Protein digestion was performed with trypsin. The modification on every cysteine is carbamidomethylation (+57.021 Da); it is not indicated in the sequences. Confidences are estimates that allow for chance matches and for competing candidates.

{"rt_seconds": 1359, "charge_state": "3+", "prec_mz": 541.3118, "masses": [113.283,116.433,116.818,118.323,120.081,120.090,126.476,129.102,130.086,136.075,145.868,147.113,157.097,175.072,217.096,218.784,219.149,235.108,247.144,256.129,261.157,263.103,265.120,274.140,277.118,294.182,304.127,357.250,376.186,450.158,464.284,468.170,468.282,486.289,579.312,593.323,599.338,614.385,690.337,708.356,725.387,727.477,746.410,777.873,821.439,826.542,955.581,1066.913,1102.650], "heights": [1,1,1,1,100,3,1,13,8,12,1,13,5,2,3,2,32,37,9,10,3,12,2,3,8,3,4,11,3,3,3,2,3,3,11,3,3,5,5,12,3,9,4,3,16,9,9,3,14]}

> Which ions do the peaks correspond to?
120.081 (immonium F); 129.102 (y1-18); 130.086 (y1-17); 147.113 (y1); 175.072 (internal SS); 217.096 (internal FS-18); 219.149 (a2); 235.108 (internal FS); 247.144 (b2); 256.129 (internal SSV-18); 274.140 (internal SSV); 277.118 (internal FE); 357.250 (y3); 376.186 (internal VFE); 468.282 (y4-18); 486.289 (y4); 614.385 (y5); 727.477 (y6); 826.542 (y7); 955.581 (y8); 1102.650 (y9)

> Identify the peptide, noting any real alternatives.
VFSSVFEVIKEPLK 99%